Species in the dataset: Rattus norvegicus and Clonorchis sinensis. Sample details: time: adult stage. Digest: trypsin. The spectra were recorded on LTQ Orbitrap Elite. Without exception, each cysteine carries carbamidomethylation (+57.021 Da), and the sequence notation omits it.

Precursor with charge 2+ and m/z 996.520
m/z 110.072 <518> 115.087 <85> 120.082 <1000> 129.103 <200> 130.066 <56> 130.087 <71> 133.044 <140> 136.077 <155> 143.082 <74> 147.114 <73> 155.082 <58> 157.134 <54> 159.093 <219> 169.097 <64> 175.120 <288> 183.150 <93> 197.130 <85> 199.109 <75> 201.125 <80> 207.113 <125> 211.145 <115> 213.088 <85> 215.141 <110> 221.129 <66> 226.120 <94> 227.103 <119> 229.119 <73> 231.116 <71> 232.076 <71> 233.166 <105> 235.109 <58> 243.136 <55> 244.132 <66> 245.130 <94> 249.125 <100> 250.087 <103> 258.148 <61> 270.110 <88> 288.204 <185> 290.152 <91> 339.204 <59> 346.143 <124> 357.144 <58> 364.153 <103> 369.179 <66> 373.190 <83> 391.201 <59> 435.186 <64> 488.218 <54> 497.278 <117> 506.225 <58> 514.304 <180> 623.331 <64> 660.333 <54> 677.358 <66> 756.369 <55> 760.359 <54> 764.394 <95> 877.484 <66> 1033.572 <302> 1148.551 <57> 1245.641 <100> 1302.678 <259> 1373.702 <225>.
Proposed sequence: AAFTDIAGPDGVLSYPELR
Estimated probability: 99%
Elemental formula: C90H138N22O29
Theoretical neutral mass: 1991.0000 Da
Backbone bonds with an ion: 14 of 18
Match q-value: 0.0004
Protein: Calpain-B (CLF_102631, G7Y893)
Location: 591-609
Observed mass: 1991.025 Da
Residues the ladder does not order: P9-D10, G11-V12, P16-E17
What each peak is:
175.120 → y1
288.204 → y2
514.304 → y4
677.358 → y5
764.394 → y6
877.484 → y7
1033.572 → y9
1245.641 → y11
623.331 → y11++
1302.678 → y12
1373.702 → y13
143.082 → b2
290.152 → b3
391.201 → b4
506.225 → b5
497.278 → y4-NH3
660.333 → y5-NH3
373.190 → b4-H2O
488.218 → b5-H2O
115.087 → a2
155.082 → internal GP
199.109 → internal PE-CO
201.125 → internal LS
213.088 → internal PD
215.141 → internal EL-CO
221.129 → internal FT-CO
226.120 → internal AGP
227.103 → internal PE
229.119 → internal DI
231.116 → internal FT-H2O
243.136 → internal EL
249.125 → internal FT
270.110 → internal GPD
339.204 → internal IAGP
346.143 → internal FTD-H2O
364.153 → internal FTD
369.179 → internal PDGV
435.186 → internal AFTD
120.082 → immonium F
136.077 → immonium Y